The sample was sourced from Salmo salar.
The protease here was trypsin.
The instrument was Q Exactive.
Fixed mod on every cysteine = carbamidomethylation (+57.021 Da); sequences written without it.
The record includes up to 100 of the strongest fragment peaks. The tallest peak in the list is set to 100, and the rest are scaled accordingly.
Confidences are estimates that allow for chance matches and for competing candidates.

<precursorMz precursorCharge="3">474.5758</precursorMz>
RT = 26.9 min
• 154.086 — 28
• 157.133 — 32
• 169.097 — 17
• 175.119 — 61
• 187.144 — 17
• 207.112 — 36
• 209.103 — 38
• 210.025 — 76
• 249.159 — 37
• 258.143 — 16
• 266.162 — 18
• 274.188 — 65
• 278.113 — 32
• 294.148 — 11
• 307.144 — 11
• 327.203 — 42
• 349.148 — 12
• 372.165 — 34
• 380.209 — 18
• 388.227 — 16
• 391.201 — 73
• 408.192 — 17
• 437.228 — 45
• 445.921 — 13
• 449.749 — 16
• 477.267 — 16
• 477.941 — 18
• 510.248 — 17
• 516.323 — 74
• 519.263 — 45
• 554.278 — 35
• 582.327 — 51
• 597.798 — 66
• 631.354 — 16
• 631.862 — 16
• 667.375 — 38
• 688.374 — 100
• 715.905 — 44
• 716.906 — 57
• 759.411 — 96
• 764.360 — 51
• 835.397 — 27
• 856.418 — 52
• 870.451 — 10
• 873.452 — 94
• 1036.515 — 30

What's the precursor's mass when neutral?
With 1.00728 as the proton mass, (m/z − 1.00728) × 3 = 1420.706 Da.

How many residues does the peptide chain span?
It has 14 residues.

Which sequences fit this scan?
1. GGISAYNAGDKNVR, 0.99

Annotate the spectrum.
y1	175.119
internal GIS	258.143
y2	274.188
internal YN	278.113
internal AYN	349.148
y7²⁺	380.209
y3	388.227
y8²⁺	437.228
y9-NH3²⁺	510.248
y4	516.323
y10²⁺	554.278
y11²⁺	597.798
y5	631.354
y6	688.374
y7	759.411
y8-NH3	856.418
y8	873.452
y9	1036.515